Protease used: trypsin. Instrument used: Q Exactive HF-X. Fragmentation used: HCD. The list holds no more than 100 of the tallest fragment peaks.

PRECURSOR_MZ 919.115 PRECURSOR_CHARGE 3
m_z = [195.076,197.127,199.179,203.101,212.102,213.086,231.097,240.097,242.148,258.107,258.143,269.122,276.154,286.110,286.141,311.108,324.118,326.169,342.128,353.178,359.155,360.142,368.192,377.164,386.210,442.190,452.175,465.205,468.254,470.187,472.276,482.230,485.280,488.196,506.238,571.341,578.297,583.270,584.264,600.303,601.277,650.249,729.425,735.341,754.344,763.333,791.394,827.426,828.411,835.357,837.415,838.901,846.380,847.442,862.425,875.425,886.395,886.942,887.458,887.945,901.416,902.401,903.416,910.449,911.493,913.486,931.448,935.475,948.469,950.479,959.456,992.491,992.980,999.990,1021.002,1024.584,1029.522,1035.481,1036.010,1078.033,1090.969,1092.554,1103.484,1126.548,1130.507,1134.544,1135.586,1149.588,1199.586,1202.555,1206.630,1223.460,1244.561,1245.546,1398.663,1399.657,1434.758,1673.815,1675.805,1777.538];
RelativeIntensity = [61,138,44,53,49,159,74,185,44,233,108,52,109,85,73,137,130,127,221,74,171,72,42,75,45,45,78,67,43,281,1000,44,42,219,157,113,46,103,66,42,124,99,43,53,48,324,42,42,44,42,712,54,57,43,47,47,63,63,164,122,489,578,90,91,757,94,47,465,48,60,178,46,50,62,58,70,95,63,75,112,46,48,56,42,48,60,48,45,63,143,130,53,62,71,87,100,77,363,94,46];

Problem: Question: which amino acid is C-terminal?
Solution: It is lysine (K).

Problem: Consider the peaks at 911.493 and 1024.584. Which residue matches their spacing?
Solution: The distance between the peaks is 113.091, which fits the residue mass of leucine or isoleucine (L/I), 113.084.

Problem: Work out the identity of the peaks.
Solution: int. PV (197.127) | a2 (203.101) | int. NP (212.102) | b2-H2O (213.086) | b2 (231.097) | int. EQ-H2O (240.097) | int. QI (242.148) | int. EQ (258.107) | y2-H2O (258.143) | int. GNP (269.122) | y2 (276.154) | int. PVE (326.169) | b3-H2O (342.128) | int. TEQ (359.155) | b3 (360.142) | int. GNPV (368.192) | b4-H2O (470.187) | y4 (472.276) | b4 (488.196) | y5 (571.341) | b5-H2O (583.270) | b5-NH3 (584.264) | b5 (601.277) | int. PDENGH (650.249) | b7-H2O (754.344) | y15-H2O++ (828.411) | y15++ (837.415) | b8 (886.395) | y16++ (886.942) | y8 (911.493) | y17++ (935.475) | y18++ (992.491) | y19++ (1021.002) | y9 (1024.584) | y20++ (1078.033) | y15 (1673.815)

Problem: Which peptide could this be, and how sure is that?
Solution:
1) ETEQINGNPVPDENGHIPGWVPVEK 99%

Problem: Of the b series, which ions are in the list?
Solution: b2, b3, b4, b5 and b8.

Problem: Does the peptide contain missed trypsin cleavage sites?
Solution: No missed cleavages.

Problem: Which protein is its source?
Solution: RNA ligase 1 (RLIG1, Q8N999), residues 123 to 147.